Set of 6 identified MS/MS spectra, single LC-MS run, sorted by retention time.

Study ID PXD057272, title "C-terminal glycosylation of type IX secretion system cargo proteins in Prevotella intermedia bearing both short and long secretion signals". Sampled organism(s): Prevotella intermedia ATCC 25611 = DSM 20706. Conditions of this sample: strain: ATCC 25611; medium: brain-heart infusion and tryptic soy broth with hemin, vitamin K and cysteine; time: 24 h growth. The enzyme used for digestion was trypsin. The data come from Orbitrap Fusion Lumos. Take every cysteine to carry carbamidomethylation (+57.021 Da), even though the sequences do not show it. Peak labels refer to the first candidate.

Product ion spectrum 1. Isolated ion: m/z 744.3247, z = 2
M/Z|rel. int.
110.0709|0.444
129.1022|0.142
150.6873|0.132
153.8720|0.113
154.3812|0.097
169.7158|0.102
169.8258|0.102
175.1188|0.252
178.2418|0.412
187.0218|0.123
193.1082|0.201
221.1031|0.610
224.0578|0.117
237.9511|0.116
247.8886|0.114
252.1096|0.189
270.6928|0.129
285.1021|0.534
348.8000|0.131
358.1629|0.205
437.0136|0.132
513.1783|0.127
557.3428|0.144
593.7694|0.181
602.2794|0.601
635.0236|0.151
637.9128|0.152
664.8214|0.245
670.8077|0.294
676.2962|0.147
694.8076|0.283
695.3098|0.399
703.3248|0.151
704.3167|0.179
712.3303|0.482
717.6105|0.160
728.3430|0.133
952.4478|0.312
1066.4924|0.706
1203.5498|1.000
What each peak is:
1203.5498: y10
1066.4924: y9
221.1031: b2-CH4SO
602.2794: y10²⁺
285.1021: b2
712.3303: p-CH4SO²⁺
110.0709: imm(H)
952.4478: y8
670.8077: y11²⁺
175.1188: y1
358.1629: b3-CH4SO
252.1096: internal HN
593.7694: y10-NH3²⁺
Candidate peptides:
#1 M[Oxidation]HHNSNNEAVYR (strong, 90%)
Matched intensity: 57%
Bond coverage: 5 of 11
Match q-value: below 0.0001
Precursor neutral mass: 1486.635 Da

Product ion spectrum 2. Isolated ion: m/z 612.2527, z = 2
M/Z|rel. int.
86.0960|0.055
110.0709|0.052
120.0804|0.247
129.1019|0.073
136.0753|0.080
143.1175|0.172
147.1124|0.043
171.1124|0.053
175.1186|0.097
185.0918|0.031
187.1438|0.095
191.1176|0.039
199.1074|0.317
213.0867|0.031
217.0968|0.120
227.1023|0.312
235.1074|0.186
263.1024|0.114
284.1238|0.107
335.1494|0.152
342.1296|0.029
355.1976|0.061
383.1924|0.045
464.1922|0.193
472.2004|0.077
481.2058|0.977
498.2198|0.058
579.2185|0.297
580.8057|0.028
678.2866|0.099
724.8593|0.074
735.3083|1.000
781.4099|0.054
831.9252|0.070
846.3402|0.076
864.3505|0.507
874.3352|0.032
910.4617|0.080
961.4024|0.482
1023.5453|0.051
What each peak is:
735.3083: y6
481.2058: y8²⁺
864.3505: y7
961.4024: y8
199.1074: internal PE-CO
227.1023: internal PE
579.2185: y4
120.0804: imm(F)
464.1922: y3
235.1074: a2
335.1494: y2
263.1024: b2
284.1238: internal PEG
678.2866: y5
175.1186: y1
472.2004: y8-H2O²⁺
846.3402: y7-H2O
498.2198: internal PEGVD
383.1924: internal PEGV
185.0918: internal DP-CO
213.0867: internal DP
342.1296: internal DPE
Candidate peptides:
#1 FDPEGVDECR (very strong, 99%)
Matched intensity: 82%
Bond coverage: 8 of 9
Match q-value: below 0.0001
Precursor neutral mass: 1222.491 Da

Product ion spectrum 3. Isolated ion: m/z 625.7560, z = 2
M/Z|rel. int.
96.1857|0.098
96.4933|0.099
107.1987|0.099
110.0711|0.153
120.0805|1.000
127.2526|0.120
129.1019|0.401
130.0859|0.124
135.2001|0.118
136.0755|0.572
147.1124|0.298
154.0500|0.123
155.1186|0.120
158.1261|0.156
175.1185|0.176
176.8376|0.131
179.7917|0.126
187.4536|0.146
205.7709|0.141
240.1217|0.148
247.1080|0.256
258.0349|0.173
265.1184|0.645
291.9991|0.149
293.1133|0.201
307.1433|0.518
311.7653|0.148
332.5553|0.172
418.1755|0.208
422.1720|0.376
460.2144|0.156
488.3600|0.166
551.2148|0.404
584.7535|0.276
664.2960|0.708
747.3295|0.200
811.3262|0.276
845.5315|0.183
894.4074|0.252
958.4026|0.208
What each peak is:
120.0805: imm(F)
664.2960: y5
265.1184: a2
136.0755: imm(Y)
307.1433: y2
551.2148: y4
129.1019: y1-H2O
422.1720: b3-H2O
147.1124: y1
811.3262: y6
894.4074: y7-CH4SO
958.4026: y7
418.1755: y3-H2O
293.1133: b2
747.3295: y6-CH4SO
130.0859: y1-NH3
Candidate peptides:
#1 EYFM[Oxidation]IDECK (very strong, 99%)
Matched intensity: 64%
Bond coverage: 6 of 8
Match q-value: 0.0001
Precursor neutral mass: 1249.497 Da

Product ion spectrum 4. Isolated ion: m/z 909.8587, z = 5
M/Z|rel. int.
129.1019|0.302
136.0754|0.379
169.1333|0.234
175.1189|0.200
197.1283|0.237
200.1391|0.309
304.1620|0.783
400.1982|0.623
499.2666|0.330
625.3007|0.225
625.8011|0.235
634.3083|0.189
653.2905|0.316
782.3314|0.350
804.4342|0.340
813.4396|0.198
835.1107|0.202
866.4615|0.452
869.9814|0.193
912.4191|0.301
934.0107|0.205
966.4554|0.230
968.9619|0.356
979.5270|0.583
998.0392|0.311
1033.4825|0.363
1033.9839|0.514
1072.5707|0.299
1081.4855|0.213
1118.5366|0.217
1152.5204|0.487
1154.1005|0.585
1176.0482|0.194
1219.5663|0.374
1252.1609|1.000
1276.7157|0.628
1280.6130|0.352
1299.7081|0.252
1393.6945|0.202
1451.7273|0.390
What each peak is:
304.1620: y2
400.1982: b3
1033.9839: y18²⁺ isotope
1152.5204: y10
136.0754: imm(Y)
1219.5663: y22²⁺
1033.4825: y18²⁺
968.9619: y17²⁺
1280.6130: y11
782.3314: y6
804.4342: b14-H2O²⁺
499.2666: b4
653.2905: y5
998.0392: b17²⁺
200.1391: internal KA
912.4191: y16²⁺
1299.7081: b11
197.1283: internal PV
169.1333: internal PV-CO
966.4554: y8
1118.5366: y20²⁺
1081.4855: y9
934.0107: b16²⁺
1393.6945: y12
175.1189: y1
813.4396: b14²⁺
1176.0482: y21²⁺
869.9814: b15²⁺
Candidate peptides:
#1 VYHVFLDKPVTPQTLQQISDGIELEDGEIKADAIEYADER (very strong, 99%)
Matched intensity: 64%
Bond coverage: 22 of 39
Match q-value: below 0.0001
Precursor neutral mass: 4544.257 Da

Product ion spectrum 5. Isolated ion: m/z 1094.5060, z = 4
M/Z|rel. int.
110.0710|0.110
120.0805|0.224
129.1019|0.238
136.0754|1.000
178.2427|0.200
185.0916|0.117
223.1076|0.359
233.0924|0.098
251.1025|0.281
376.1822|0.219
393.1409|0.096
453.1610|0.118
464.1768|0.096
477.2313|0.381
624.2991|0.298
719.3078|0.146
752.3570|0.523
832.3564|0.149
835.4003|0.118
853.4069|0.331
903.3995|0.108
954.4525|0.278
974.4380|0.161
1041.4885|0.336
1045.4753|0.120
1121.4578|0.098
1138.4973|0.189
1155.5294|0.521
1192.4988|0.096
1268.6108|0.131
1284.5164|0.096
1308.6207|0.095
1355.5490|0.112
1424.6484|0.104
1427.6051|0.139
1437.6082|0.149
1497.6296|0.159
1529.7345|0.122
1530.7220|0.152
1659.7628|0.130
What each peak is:
136.0754: imm(Y)
752.3570: y7
1155.5294: y11
477.2313: y4
223.1076: a2
1041.4885: y10
853.4069: y8
624.2991: y5
251.1025: b2
954.4525: y9
129.1019: y1-H2O
120.0805: imm(F)
376.1822: y3
1138.4973: b21²⁺
1497.6296: b14
1268.6108: y12
1529.7345: y14
835.4003: y8-H2O
453.1610: b4
185.0916: internal PS
1355.5490: b12
110.0710: imm(H)
233.0924: b2-H2O
1284.5164: b11
393.1409: internal YND
464.1768: internal AYND
Candidate peptides:
#1 YSSDPSEYHAFAAAYNDATTIAEKLEFNINSTTGAFTNDK (strong, 90%)
Matched intensity: 78%
Bond coverage: 16 of 39
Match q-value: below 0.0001
Precursor neutral mass: 4373.995 Da

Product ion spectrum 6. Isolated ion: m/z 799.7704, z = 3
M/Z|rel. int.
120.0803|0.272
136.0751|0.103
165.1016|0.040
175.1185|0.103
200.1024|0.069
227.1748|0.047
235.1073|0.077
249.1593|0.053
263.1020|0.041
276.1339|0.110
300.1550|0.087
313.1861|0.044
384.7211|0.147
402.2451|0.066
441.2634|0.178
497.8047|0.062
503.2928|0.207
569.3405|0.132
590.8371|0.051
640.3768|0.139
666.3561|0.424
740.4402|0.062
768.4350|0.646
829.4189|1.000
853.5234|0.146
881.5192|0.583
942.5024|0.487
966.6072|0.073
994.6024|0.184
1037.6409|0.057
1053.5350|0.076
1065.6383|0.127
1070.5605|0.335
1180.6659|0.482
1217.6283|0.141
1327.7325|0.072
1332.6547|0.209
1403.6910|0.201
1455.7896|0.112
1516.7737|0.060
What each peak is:
829.4189: y6
768.4350: b7
881.5192: b8
942.5024: y7
1180.6659: b11
666.3561: y5
1070.5605: y8
120.0803: b2-NH3²⁺
1332.6547: y10
503.2928: y4
1403.6910: y11
994.6024: b9
441.2634: b8²⁺
384.7211: b7²⁺
853.5234: a8
1217.6283: y9
640.3768: b6
569.3405: b5
1065.6383: b10
1455.7896: b13
276.1339: internal FQ
175.1185: y1
136.0751: imm(Y)
300.1550: internal LAD
235.1073: internal DF-CO
1053.5350: y8-NH3
966.6072: a9
1327.7325: b12
200.1024: internal AQ
402.2451: y3
497.8047: b9²⁺
740.4402: a7
1516.7737: y12
1037.6409: a10
590.8371: b11²⁺
227.1748: internal LL
313.1861: internal LAQ
263.1020: internal DF
Candidate peptides:
#1 VREALAQLLADFQIYYTNLR (very strong, 99%)
Matched intensity: 99%
Bond coverage: 14 of 19
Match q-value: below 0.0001
Precursor neutral mass: 2396.289 Da